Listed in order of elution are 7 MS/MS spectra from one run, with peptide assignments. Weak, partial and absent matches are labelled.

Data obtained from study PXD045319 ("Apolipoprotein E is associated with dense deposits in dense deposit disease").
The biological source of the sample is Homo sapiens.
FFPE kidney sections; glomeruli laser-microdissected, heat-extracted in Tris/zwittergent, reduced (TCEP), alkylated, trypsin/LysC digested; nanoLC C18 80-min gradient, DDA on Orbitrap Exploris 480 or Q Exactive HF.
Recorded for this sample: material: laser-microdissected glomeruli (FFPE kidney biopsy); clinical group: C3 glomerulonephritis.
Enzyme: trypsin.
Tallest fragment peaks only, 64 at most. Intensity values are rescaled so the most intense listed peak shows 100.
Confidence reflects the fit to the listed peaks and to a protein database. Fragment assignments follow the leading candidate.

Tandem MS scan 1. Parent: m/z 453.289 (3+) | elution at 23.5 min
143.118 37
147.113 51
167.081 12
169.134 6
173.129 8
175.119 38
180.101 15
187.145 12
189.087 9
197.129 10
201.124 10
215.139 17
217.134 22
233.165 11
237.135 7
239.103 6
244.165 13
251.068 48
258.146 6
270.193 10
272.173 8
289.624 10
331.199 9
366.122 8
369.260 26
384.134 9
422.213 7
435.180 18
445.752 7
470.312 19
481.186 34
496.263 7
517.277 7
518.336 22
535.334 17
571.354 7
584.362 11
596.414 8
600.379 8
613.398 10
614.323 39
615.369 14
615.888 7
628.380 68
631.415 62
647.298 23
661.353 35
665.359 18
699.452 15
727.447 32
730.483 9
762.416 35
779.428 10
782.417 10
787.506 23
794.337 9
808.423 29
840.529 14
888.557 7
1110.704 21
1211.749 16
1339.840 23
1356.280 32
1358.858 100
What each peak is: 147.113 y1, 518.336 y4, 631.415 y5, 730.483 y6, 787.506 y7, 888.557 y8, 270.193 b2, 369.260 b3, 470.312 b4, 571.354 b5, 628.380 b6, 727.447 b7, 840.529 b8, 1110.704 b10, 1211.749 b11, 180.101 y3-NH3(2+), 613.398 y5-H2O, 699.452 a7, 258.146 int(TGV)
Candidate peptides:
1. RLVTTGVLK(me)QTK | moderate
2. RLVTTGVLKQTK(me) | very low
The peaks do not settle the modification site.
From protein: Histone H1.0 (H1-0, P07305)

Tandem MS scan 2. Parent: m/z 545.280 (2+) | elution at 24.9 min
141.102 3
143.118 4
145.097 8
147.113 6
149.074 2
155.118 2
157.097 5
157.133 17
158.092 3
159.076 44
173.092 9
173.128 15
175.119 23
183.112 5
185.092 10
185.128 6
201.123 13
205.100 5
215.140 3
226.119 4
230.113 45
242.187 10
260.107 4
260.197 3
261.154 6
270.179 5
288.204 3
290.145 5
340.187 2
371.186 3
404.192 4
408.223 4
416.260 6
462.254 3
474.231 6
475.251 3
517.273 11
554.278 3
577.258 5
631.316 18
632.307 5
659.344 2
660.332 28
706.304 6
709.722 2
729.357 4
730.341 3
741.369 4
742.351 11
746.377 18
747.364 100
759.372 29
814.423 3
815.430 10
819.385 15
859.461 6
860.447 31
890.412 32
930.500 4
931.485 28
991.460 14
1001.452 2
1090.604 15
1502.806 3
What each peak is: 175.119 y1, 660.332 y6, 747.364 y7, 860.447 y8, 230.113 b2, 158.092 y1-NH3, 729.357 y7-H2O, 730.341 y7-NH3
Candidate peptides:
1. TQLSDVSSPR | moderate

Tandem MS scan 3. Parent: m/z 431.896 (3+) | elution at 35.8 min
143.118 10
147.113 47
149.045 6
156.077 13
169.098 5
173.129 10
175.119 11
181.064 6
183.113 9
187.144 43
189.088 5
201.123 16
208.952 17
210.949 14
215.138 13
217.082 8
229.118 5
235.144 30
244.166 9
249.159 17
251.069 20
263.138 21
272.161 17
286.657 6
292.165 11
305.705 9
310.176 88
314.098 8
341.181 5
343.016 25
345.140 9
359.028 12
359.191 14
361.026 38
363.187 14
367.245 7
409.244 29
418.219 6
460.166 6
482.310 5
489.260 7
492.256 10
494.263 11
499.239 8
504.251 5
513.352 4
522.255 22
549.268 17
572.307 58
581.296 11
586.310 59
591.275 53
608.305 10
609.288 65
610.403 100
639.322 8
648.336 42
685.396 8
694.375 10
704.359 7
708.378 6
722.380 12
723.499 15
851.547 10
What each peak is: 147.113 y1, 310.176 y2, 409.244 y3, 572.307 y4, 286.657 y4(2+), 685.396 y5, 272.161 b2, 359.191 b3, 522.255 b4, 609.288 b5, 292.165 y2-H2O, 341.181 b3-H2O, 591.275 b5-H2O, 704.359 b6-H2O, 244.166 a2, 494.263 a4, 581.296 a5
Candidate peptides:
1. K(me)ESYSIYVYK | high
Chemical formula: C62H92N12O18; Explained intensity: 38%; Backbone bonds with an ion: 8 of 9; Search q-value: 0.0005

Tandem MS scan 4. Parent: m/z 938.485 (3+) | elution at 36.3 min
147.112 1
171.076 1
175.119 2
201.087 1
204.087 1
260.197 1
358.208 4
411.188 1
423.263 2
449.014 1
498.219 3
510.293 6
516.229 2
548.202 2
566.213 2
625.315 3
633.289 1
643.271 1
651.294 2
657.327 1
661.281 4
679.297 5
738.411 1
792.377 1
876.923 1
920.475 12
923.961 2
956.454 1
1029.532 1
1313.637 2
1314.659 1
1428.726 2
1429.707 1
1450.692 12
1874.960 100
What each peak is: 175.119 y1, 923.961 y15(2+), 510.293 b5, 625.315 b6, 738.411 b7
Candidate peptides:
1. GELPLDIN(deam)IQEPRWDQSTFLGRAR via the M+1 peak | low

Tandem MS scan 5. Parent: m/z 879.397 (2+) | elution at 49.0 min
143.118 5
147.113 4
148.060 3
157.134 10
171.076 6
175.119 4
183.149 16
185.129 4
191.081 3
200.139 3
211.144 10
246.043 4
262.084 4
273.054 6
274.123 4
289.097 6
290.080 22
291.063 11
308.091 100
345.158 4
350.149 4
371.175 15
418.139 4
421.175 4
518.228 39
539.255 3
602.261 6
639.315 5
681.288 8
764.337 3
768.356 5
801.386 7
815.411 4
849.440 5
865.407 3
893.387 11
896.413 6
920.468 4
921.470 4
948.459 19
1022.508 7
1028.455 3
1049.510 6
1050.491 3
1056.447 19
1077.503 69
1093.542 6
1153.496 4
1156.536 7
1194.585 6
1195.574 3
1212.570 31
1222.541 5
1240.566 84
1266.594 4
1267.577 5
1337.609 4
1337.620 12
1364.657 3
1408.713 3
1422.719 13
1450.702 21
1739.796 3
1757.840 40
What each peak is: 148.060 y1, 308.091 y2, 421.175 y3, 518.228 y4, 681.288 y5, 1156.536 y9, 185.129 b2, 345.158 b3, 602.261 b5, 801.386 b7, 948.459 b8, 1077.503 b9, 539.255 b9(2+), 1240.566 b10, 1337.620 b11, 1450.702 b12, 290.080 y2-H2O, 157.134 a2, 920.468 a8, 1049.510 a9, 1212.570 a10, 183.149 int(PI-CO), 200.139 int(GK(me)), 211.144 int(PI), 274.123 int(IC(cam)), 289.097 int(C(cam)Q), 371.175 int(PIC(cam)), 418.139 int(C(cam)QE), 921.470 a8 M+1
Candidate peptides:
1. AIC(cam)QEGK(me)FEYPIC(cam)E | high
Chemical formula: C77H116N18O25S2; Explained intensity: 70%; Backbone bonds with an ion: 10 of 13; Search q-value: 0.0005; From protein: Complement factor H-related protein 5 (CFHR5, Q9BXR6)

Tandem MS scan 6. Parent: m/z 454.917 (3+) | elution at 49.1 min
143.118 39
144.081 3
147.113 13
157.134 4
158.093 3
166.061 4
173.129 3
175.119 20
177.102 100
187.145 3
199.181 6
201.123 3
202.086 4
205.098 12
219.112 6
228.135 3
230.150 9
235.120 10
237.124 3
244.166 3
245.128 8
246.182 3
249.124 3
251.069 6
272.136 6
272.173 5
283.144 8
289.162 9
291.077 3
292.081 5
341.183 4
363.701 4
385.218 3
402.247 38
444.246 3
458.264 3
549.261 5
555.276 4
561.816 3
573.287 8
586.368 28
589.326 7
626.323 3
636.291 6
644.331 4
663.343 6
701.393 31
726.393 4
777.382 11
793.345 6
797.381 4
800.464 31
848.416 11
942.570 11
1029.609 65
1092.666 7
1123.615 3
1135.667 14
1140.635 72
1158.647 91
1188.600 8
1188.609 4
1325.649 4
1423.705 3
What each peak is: 175.119 y1, 289.162 y2, 402.247 y3, 586.368 y5, 701.393 y6, 800.464 y7, 942.570 y8, 1029.609 y9, 1158.647 y10, 205.098 b2, 777.382 b7, 848.416 b8, 158.093 y1-NH3, 272.136 y2-NH3, 385.218 y3-NH3, 1140.635 y10-H2O, 177.102 a2, 228.135 int(LN), 230.150 int(SK(me)), 444.246 int(SK(me)VD), 458.264 int(ESK(me)V)
Candidate peptides:
1. GFESK(me)VDAILNR | high
Chemical formula: C60H99N17O19; Explained intensity: 69%; Backbone bonds with an ion: 10 of 11; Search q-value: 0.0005; From protein: Collagen alpha-3(VI) chain (COL6A3, P12111)

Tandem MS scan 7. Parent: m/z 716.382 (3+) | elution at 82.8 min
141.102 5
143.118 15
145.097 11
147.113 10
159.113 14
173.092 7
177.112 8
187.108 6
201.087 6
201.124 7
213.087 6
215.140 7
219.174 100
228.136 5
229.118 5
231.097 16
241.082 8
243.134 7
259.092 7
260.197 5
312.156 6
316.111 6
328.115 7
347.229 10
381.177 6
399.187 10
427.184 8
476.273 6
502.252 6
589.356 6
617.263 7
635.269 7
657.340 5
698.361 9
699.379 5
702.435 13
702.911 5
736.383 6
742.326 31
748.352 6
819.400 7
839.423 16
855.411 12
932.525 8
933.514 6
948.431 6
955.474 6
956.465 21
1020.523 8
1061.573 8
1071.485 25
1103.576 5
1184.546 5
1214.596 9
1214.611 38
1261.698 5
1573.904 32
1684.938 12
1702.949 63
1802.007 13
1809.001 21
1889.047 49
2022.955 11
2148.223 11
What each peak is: 147.113 y1, 260.197 y2, 347.229 y3, 476.273 y4, 589.356 y5, 702.435 y6, 932.525 y8, 1061.573 y9, 1261.698 y11, 1573.904 y14, 1702.949 y15, 1802.007 y16, 1889.047 y17, 259.092 b2, 1684.938 y15-H2O, 241.082 b2-H2O, 328.115 b3-H2O, 427.184 b4-H2O, 955.474 b9-H2O, 956.465 b9-NH3, 231.097 a2
Candidate peptides:
1. EESVEAVK(me)SLETEILESLK | moderate